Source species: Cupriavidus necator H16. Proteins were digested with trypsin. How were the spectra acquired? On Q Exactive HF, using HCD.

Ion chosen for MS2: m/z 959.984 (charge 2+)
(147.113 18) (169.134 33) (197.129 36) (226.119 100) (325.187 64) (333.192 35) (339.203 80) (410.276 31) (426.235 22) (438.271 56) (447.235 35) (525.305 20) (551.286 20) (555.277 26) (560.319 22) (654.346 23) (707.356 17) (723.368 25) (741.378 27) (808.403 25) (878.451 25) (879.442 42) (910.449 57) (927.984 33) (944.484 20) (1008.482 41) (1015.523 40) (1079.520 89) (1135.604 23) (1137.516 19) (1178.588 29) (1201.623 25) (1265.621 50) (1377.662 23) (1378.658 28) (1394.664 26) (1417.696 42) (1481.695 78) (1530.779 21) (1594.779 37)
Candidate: VPQLSESVAEATM(+15.99)LNWK (confident, 99%)
Modifications: oxidation on M13
Molecular formula: C84H135N21O28S
Matched intensity: 92%
Cleavages seen: 16 of 16
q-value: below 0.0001
Protein: Dihydrolipoyllysine-residue succinyltransferase component of 2-oxoglutarate dehydrogenase complex (sucB, P52993)
Protein positions: 8-24
Residues whose order the peaks leave open: none
Ion assignments:
- 147.113: y1
- 169.134: a2
- 197.129: b2
- 226.119: int PQ
- 325.187: b3
- 333.192: y2
- 339.203: int PQL
- 410.276: a4
- 426.235: int PQLS
- 438.271: b4
- 447.235: y3
- 525.305: b5
- 555.277: int PQLSE
- 560.319: y4
- 654.346: b6
- 707.356: y5
- 723.368: b7-H2O
- 741.378: b7
- 808.403: y6
- 878.451: y16-CH4SO++
- 879.442: y7
- 910.449: y16++
- 927.984: p-CH4SO++
- 944.484: y8-CH4SO
- 1008.482: y8
- 1015.523: y9-CH4SO
- 1079.520: y9
- 1178.588: y10
- 1201.623: y11-CH4SO
- 1265.621: y11
- 1394.664: y12
- 1417.696: y13-CH4SO
- 1481.695: y13
- 1530.779: y14-CH4SO
- 1594.779: y14